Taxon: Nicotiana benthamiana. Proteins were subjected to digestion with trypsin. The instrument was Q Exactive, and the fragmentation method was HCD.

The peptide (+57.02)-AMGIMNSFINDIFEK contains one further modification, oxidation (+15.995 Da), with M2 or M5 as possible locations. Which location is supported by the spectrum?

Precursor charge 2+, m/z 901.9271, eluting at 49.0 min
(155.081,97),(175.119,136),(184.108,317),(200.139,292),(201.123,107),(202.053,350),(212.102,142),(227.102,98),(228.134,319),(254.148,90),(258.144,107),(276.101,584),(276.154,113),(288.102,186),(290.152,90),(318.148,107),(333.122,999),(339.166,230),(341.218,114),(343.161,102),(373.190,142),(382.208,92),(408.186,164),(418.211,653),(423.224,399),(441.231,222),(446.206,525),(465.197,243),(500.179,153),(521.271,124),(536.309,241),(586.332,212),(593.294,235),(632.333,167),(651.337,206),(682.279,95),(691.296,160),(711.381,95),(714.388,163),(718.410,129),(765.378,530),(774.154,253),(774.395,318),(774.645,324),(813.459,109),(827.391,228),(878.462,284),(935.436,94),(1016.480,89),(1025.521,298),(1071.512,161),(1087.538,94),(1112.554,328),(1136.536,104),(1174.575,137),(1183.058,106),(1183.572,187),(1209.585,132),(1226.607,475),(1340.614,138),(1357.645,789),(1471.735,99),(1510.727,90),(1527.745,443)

site: M2 | peptide: (+57.02)-AM(+15.99)GIMNSFINDIFEK. b(2) at 276.101, b(3) at 333.122 and y(11) at 1357.645 can be matched with the modification on M2, but not with it on M5.

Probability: 85%
Fragment annotation: 333.122 is b(3), 1357.645 is y(11), 418.211 is a(4), 276.101 is b(2), 765.378 is y(6), 446.206 is b(4), 1226.607 is y(10), 1527.745 is y(13), 423.224 is y(3), 1112.554 is y(9), 228.134 is internal-IN, 1025.521 is y(8), 200.139 is internal-IN-CO, 878.462 is y(7), 536.309 is y(4), 651.337 is y(5), 691.296 is b(6), 212.102 is b(2)-CH4SO, 1340.614 is y(11)-NH3, 1209.585 is y(10)-NH3, 276.154 is y(2), 258.144 is y(2)-H2O, 318.148 is internal-M(+15.99)GI, 343.161 is internal-IND, 382.208 is b(4)-CH4SO, 1510.727 is y(13)-NH3